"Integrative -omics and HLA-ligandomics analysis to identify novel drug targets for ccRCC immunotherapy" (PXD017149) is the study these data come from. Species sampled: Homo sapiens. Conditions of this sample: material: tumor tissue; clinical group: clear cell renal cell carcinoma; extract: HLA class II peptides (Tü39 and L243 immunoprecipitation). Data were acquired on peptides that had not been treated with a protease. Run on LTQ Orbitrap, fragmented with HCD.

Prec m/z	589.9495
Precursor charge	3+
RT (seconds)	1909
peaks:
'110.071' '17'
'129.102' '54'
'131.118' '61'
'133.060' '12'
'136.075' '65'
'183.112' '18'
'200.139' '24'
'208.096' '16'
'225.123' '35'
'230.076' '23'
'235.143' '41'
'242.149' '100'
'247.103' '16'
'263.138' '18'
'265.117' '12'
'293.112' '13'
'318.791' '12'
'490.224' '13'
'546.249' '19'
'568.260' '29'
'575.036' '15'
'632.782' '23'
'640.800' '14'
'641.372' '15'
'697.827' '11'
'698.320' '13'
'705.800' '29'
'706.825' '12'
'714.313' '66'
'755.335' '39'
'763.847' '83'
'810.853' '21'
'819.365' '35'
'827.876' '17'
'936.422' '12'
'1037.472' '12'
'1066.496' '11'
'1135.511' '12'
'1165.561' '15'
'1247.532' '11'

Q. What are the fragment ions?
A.
| m/z | ion |
|---|---|
| 133.060 | y1 |
| 136.075 | imm(Y) |
| 225.123 | b2-NH3 |
| 230.076 | y2-NH3 |
| 235.143 | internal-VY-CO |
| 242.149 | b2 |
| 247.103 | y2 |
| 263.138 | internal-VY |
| 265.117 | internal-YE-CO |
| 293.112 | internal-YE |
| 490.224 | y4 |
| 568.260 | y10^2 |
| 632.782 | y11^2 |
| 705.800 | y12-NH3^2 |
| 714.313 | y12^2 |
| 755.335 | y13-NH3^2 |
| 763.847 | y13^2 |
| 819.365 | y14-NH3^2 |
| 827.876 | y14^2 |
| 1135.511 | y10 |
| 1247.532 | y11-NH3 |

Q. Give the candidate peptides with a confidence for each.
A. IQVYEGERAMTKDNN
P(correct): 0.99

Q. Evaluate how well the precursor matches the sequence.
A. Theory gives m/z 589.9492; the error is then +0.5 ppm.

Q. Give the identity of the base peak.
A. It is b2 at m/z 242.149: the first 2 residues (IQ), charge 1+.